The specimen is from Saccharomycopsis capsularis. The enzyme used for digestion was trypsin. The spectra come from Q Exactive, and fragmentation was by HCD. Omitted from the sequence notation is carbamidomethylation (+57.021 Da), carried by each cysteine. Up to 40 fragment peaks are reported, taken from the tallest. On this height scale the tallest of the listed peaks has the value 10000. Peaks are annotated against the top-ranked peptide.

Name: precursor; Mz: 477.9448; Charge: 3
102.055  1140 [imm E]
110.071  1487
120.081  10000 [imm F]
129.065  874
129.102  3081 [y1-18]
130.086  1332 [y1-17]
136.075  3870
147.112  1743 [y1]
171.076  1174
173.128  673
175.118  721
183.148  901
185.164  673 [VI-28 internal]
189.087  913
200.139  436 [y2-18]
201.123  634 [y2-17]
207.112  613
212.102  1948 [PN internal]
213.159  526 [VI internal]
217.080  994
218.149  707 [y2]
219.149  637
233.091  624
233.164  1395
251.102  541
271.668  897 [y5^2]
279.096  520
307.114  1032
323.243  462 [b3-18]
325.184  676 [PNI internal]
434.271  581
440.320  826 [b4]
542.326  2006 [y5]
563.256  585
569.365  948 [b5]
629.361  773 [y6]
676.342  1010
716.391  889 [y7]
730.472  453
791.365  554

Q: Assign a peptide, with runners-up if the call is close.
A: KVIVEFSSPNIAK
Est. probability: 99%

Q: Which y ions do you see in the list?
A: y1, y2, y5, y6 and y7.

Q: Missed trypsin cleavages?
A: The sequence shows 1: after K1.

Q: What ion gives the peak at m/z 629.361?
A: The peak at m/z 629.361 is y6: the last 6 residues (SPNIAK), charge 1+.